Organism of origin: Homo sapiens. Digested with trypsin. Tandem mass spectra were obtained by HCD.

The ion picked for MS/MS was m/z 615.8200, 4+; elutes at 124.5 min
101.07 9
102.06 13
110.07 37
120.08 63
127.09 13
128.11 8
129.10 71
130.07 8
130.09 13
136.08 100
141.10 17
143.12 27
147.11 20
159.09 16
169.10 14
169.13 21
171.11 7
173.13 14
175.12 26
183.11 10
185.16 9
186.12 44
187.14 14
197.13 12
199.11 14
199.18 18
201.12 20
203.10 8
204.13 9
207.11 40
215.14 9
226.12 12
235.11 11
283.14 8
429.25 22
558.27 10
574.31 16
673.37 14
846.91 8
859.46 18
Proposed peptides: {"NVTEPVKTLEEHSHWVWNVR": "fairly high, 90%"}
Monoisotopic mass: 2459.2346 Da
Mass error: +6.6 ppm
Source protein: EARP and GARP complex-interacting protein 1 (EIPR1, Q53HC9)
Residues: 260-279
Protein's organism: Homo sapiens
Observed mass: 2459.251 Da
Order not shown by the fragments: N1-K7, T8-H14, W17-V19
Ions assigned: 186.12 a2 | 110.07 imm H | 175.12 y1 | 859.46 y6 | 159.09 imm W | 574.31 y4 | 673.37 y5 | 102.06 imm E | 846.91 y13^2